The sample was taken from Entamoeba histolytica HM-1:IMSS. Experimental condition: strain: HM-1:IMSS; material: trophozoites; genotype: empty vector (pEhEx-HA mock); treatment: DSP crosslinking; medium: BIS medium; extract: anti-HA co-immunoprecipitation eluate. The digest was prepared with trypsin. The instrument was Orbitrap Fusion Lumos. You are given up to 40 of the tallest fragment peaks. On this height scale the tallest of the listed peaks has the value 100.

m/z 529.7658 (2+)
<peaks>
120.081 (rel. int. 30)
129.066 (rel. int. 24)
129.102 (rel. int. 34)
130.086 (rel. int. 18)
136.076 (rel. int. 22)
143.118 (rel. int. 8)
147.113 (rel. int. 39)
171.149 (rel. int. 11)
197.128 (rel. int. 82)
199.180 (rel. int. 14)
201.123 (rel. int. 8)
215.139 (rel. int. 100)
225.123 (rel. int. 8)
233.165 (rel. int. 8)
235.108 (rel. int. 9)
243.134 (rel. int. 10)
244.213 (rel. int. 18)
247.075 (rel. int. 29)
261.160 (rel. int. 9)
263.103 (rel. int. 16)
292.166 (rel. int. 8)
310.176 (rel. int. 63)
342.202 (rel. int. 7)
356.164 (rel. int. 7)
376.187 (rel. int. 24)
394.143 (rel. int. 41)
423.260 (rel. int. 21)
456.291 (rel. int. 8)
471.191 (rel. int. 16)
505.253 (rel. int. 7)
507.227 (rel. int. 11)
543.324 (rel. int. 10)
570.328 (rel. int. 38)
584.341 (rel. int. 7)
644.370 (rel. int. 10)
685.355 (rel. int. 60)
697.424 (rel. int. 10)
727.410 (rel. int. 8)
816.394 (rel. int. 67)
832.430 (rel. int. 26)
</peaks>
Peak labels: 147.113 y(1)+, 310.176 y(2)+, 423.260 y(3)+, 570.328 y(4)+, 685.355 y(5)+, 816.394 y(6)+, 243.134 b(2)+, 129.102 y(1)-H2O+, 130.086 y(1)-NH3+, 292.166 y(2)-H2O+, 225.123 b(2)-H2O+, 356.164 b(3)-H2O+, 471.191 b(4)-H2O+, 215.139 a(2)+, 233.165 internal-FL-CO, 235.108 internal-DF-CO, 247.075 internal-MD, 261.160 internal-FL, 263.103 internal-DF, 376.187 internal-DFL, 394.143 internal-MDF, 507.227 internal-IMDF, 120.081 immonium F, 136.076 immonium Y
Peptide candidates:
1) EIMDFLYK (prob. 0.99)
Formula: C50H75N9O14S; Intensity explained: 73%; Bonds covered: 6 of 7; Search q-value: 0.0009; Order not fixed by the main ion series: E1-I2